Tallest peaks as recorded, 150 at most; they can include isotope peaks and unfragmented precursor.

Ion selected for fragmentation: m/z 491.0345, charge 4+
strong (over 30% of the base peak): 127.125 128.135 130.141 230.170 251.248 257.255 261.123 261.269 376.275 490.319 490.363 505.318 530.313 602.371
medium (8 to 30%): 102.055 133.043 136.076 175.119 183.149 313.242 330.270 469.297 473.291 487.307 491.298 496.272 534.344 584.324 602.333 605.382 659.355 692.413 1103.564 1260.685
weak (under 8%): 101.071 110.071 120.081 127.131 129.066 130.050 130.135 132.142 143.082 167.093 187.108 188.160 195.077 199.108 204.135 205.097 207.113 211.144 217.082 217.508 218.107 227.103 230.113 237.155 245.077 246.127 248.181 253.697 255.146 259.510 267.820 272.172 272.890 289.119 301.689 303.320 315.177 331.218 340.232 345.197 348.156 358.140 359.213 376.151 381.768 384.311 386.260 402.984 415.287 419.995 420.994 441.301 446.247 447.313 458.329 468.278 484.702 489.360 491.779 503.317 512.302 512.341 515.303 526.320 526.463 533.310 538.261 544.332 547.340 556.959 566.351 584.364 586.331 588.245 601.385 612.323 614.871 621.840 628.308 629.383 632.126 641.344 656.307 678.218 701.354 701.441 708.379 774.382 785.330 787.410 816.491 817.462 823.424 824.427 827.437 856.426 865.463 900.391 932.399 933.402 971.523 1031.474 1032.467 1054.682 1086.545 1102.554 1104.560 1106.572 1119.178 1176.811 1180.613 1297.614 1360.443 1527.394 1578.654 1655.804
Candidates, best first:
* EK[+229.1629]DEGK[+229.1629]DVPEK[+229.1629] (prob. 95%)
PTMs: a TMT 6/10/11-plex tag on K2, a TMT 6/10/11-plex tag on K6 and a TMT 6/10/11-plex tag on K11
Chemical formula: C77[13C]12H148N17[15N]3O28
Share of listed intensity explained: 42%
Bond coverage: 6 of 10
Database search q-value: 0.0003
Protein match: Heterogeneous nuclear ribonucleoprotein U-like protein 1 (MGAL_10B089237, A0A8B6GMB0)
Protein positions: 547-557
Measured neutral mass: 1960.109 Da
Order not fixed by the main ion series: E1-K2, E4-D7
Peak annotations: 102.06 a1, 127.13 tag reporter, 127.13 tag reporter, 128.14 tag reporter, 130.14 tag reporter, 130.14 tag reporter, 230.17 tag ion, 301.69 y3++, 376.28 y1, 469.30 b2-H2O, 487.31 b2, 505.32 y2, 526.32 int. EGK[+229.1629]-H2O, 530.31 int. GK[+229.1629]D, 544.33 int. EGK[+229.1629], 584.32 b3-H2O, 584.36 y3-H2O, 602.33 b3, 602.37 y3, 621.84 b7-H2O++, 629.38 int. GK[+229.1629]DV, 659.36 int. K[+229.1629]DEG, 701.44 y4, 1260.69 b7

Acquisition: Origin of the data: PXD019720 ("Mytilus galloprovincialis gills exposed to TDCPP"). Source organism: Mytilus galloprovincialis. Sample conditions: run type: fraction series; material: gills; mixed conditions: control, solvent control (acetone) and TDCPP 10 µg/L at 7 and 28 days; extract: high pH reversed-phase peptide fraction; fraction: fraction 2. Peptides were generated by digestion with trypsin. The instrument used was LTQ Orbitrap Elite.